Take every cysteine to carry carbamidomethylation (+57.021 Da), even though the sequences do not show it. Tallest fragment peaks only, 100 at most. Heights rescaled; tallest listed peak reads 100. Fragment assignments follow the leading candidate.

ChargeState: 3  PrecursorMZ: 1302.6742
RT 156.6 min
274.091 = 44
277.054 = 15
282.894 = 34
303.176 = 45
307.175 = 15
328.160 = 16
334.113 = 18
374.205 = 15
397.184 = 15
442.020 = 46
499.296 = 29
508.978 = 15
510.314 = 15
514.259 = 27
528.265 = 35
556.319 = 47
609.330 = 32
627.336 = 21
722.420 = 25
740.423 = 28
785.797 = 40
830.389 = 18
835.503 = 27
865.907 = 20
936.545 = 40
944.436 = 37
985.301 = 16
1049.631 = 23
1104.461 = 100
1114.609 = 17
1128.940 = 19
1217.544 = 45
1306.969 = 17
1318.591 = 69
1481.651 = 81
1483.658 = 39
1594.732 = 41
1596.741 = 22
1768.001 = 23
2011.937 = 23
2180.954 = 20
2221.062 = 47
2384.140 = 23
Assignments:
mz,ion
303.176,y2+
499.296,y4+
556.319,y5+
830.389,y7+
944.436,y8+
1104.461,y9+
1217.544,y10+
1318.591,y11+
1481.651,y12+
1594.732,y13+
2221.062,y19+
2384.140,y20+
514.259,b5+
627.336,b6+
740.423,b7+
397.184,b4-H2O+
609.330,b6-H2O+
722.420,b7-H2O+
835.503,b8-H2O+
936.545,b9-H2O+
1049.631,b10-H2O+
328.160,internal VNN
374.205,internal PIY
528.265,internal PITTD
Interpretation: SVNNVLLLTIMNPIYPITTDVLYTICNNCGPVQR (prob. 90%)
PTMs: only the fixed ones; Calculated monoisotopic mass: 3904.9889 Da; Mass error: +3.0 ppm; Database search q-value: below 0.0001; From protein: Heterogeneous nuclear ribonucleoprotein L (HNRNPL, A0A671URG9); Residues: 126-159; Taxon: Sparus aurata; Residues the ladder does not order: S1-V5, L8-I14, P16-V21, N28-C29, P31-V32, Q33-R34

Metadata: Organism: Sparus aurata. Recorded for this sample: material: skin mucus; treatment: hypoxia. Proteolytic enzyme: trypsin. Mass spectrometer: Q Exactive.